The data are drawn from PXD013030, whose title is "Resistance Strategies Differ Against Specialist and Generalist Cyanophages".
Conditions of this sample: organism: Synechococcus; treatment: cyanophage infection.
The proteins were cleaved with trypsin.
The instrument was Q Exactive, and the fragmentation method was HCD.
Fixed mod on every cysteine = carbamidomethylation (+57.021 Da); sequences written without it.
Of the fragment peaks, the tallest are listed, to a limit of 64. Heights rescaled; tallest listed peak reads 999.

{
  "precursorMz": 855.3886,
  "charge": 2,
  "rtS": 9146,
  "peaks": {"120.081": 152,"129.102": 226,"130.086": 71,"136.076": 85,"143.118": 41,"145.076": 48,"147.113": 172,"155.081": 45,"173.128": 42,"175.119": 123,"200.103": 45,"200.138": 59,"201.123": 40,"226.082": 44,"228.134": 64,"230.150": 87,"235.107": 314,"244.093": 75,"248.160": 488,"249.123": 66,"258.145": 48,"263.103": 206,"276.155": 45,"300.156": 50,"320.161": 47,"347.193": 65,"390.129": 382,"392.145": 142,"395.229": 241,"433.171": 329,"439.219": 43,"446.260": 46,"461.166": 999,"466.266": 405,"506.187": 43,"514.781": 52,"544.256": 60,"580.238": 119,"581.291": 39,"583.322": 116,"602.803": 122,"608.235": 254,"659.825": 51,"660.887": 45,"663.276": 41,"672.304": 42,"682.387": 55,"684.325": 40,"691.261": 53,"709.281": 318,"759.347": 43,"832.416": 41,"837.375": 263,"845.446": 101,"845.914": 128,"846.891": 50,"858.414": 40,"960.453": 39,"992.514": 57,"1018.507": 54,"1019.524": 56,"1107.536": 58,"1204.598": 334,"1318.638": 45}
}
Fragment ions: 147.113 -> y1, 276.155 -> y2, 347.193 -> y3, 446.260 -> y4, 583.322 -> y5, 682.387 -> y6, 845.446 -> y7, 992.514 -> y8, 1107.536 -> y9, 1204.598 -> y10, 602.803 -> y10²⁺, 1318.638 -> y11, 659.825 -> y11²⁺, 263.103 -> b2, 392.145 -> b3, 506.187 -> b4, 129.102 -> y1-H2O, 130.086 -> y1-NH3, 258.145 -> y2-H2O, 235.107 -> a2, 300.156 -> internal-VAE, 759.347 -> internal-PDFYVH, 120.081 -> imm F, 136.076 -> imm Y
Proposed peptide: DFENPDFYVHVAEK [probable]
Formula: C79H108N18O25
Matched intensity: 33%
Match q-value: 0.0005